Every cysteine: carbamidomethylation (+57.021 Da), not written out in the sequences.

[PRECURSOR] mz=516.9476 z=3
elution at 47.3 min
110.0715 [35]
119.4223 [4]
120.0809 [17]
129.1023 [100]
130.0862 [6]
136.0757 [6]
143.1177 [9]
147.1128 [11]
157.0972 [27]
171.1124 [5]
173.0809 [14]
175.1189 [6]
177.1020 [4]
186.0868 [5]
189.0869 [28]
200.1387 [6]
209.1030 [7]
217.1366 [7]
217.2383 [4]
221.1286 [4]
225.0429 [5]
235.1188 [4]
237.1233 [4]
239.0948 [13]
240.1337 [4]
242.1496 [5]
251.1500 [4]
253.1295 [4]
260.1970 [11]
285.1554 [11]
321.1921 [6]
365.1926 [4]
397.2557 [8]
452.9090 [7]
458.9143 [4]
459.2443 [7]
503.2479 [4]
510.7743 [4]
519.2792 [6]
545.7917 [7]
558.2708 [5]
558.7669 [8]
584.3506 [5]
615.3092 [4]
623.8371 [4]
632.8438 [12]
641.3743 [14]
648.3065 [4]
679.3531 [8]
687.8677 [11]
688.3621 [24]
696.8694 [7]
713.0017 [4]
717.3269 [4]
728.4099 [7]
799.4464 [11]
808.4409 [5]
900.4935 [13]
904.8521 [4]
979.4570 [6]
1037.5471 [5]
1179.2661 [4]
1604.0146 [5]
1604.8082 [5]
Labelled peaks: y1 = 147.1128, y2 = 260.1970, y3 = 397.2557, y5 = 641.3743, y5^2 = 321.1921, y6 = 728.4099, y7 = 799.4464, y8 = 900.4935, y9 = 1037.5471, y9^2 = 519.2792, y12^2 = 632.8438, y13^2 = 696.8694, b2 = 157.0972, b3 = 285.1554, y1-NH3 = 130.0862, y10-H2O^2 = 545.7917, y12-H2O^2 = 623.8371, y13-H2O^2 = 687.8677, y13-NH3^2 = 688.3621, a2 = 129.1023, internal VA-CO = 143.1177, internal VA = 171.1124, internal QG = 186.0868, internal AH = 209.1030, internal HL = 251.1500, internal GVAH = 365.1926, immonium H = 110.0715, immonium F = 120.0809
Likeliest peptide: GVQGVAHTASPFHLK
Conf.: firm, 99%
Could also be: none
Modified residues: none
Intensity explained: 64%
Backbone bonds with an ion: 10 of 14
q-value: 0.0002
Observed mass: 1547.821 Da

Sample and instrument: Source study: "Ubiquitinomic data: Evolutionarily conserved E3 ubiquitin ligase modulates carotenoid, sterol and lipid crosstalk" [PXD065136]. The sample was obtained from Phaffia rhodozyma. The sample: strain: CBS 6938; material: cells; time: 12 h culture; extract: K-ε-GG ubiquitin remnant peptide enrichment. The proteins had been digested by trypsin. Which instrument and fragmentation? Q Exactive HF-X and HCD.